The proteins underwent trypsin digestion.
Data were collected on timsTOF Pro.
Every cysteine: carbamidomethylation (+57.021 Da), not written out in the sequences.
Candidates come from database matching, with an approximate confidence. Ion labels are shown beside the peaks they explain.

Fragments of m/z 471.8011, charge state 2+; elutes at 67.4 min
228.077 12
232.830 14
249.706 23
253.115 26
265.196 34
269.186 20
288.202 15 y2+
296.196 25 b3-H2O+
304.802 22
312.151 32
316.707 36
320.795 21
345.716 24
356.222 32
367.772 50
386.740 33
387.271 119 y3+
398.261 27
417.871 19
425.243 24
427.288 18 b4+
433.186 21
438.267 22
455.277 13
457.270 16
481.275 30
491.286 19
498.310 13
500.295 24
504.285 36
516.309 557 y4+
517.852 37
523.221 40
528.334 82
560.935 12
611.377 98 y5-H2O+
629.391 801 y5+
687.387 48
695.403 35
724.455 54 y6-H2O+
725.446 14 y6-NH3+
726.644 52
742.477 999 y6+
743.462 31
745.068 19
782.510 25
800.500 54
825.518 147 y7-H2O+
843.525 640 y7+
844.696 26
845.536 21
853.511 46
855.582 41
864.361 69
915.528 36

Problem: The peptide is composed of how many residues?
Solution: 8 residues in total.

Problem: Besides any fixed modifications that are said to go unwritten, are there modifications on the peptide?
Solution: The answer is no.

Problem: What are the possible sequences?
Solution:
* VTLLEVLR - 0.99

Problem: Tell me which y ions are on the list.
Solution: y2, y3, y4, y5, y6 and y7.